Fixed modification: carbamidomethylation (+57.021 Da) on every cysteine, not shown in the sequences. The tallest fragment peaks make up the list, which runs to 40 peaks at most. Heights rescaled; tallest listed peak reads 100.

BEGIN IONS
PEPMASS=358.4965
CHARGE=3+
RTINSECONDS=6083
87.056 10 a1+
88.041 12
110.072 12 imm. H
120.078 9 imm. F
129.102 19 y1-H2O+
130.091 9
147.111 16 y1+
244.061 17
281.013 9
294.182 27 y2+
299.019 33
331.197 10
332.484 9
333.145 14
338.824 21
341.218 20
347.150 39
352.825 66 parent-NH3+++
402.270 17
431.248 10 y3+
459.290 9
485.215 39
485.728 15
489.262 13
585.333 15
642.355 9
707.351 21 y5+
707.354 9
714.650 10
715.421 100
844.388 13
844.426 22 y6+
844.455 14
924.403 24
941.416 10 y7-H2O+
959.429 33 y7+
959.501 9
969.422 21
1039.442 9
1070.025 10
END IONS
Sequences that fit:
  NDHFEHFK (99%)
Modified residues: none | Formula: C49H64N14O14 | Precursor error: -4.6 ppm | Explained intensity: 32% | Bonds covered: 6 of 7 | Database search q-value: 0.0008 | From protein: Epoxyqueuosine reductase QueH (queH, A0A7K1NYZ3) | Precursor neutral mass: 1072.468 Da | Order not fixed by the main ion series: F4-E5

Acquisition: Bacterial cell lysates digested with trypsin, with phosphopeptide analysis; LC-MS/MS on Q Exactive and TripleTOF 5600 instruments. Recorded for this sample: organism: Helicobacter pylori. Proteins were cut into peptides with trypsin.